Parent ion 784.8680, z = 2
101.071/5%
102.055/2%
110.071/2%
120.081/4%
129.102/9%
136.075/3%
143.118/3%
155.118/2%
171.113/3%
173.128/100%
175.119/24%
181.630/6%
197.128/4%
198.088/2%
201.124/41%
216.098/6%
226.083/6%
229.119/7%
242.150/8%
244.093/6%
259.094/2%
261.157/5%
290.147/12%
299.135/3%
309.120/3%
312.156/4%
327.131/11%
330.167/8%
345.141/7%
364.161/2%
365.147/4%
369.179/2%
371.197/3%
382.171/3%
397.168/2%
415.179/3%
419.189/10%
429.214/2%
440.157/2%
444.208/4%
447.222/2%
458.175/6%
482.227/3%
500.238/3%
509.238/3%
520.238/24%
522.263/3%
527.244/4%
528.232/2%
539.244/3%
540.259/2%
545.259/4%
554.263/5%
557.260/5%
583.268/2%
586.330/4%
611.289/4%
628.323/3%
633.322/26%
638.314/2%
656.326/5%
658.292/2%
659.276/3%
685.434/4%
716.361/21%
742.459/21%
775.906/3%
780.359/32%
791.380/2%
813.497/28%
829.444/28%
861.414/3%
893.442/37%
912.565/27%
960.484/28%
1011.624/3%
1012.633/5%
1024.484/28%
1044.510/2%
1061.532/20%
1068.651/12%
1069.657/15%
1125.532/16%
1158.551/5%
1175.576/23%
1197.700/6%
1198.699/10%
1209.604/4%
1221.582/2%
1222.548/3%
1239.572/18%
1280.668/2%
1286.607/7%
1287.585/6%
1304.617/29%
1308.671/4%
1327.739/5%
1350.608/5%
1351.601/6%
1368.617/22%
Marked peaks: 175.119 y1+ | 290.147 y2+ | 419.189 y3+ | 520.238 y4+ | 633.322 y5+ | 780.359 y6+ | 893.442 y7+ | 447.222 y7++ | 1024.484 y8+ | 1125.532 y9+ | 1239.572 y10+ | 1368.617 y11+ | 201.124 b2+ | 330.167 b3+ | 444.208 b4+ | 545.259 b5+ | 716.361 y6-CH4SO+ | 382.171 y6-NH3++ | 829.444 y7-CH4SO+ | 960.484 y8-CH4SO+ | 1061.532 y9-CH4SO+ | 554.263 y9-H2O++ | 1175.576 y10-CH4SO+ | 1222.548 y10-NH3+ | 611.289 y10-H2O++ | 1304.617 y11-CH4SO+ | 1350.608 y11-H2O+ | 1351.601 y11-NH3+ | 312.156 b3-H2O+ | 527.244 b5-H2O+ | 528.232 b5-NH3+ | 658.292 b6-H2O+ | 659.276 b6-NH3+ | 173.128 a2+ | 198.088 int. NT-H2O | 216.098 int. NT | 226.083 int. EN-H2O | 229.119 int. VE | 244.093 int. EN | 327.131 int. ENT-H2O | 345.141 int. ENT | 102.055 E immonium
Top candidate: TVENTMLM[Oxidation]LTEDR [99%]
Chemical formula: C63H109N17O25S2; Theoretical neutral mass: 1567.7222 Da; Precursor error: -0.5 ppm; Explained intensity: 68%; Bonds covered: 11 of 12; From protein: Magnesium protoporphyrin IX methyltransferase, chloroplastic (CHLM, Q9SW18); Species: Arabidopsis thaliana; Neutral mass: 1567.721 Da

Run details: The sample was taken from Arabidopsis thaliana. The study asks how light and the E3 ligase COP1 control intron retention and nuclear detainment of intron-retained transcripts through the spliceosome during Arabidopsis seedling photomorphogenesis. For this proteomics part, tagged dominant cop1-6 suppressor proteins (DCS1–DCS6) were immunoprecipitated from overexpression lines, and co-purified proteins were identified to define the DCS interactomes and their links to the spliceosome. Immunoprecipitation of tagged DCS proteins, on-bead Lys-C/trypsin digestion, StageTip cleanup; Easy-nLC 1200 with a 35 cm C18 column, 75 min gradient; Orbitrap Eclipse DDA with HCD fragmentation and ion-trap MS2. Experimental condition: genotype: DCS3 overexpression (HA tag); treatment: immunoprecipitation bait DCS3 (HA tag). enzyme=trypsin. Method used for fragmentation: HCD.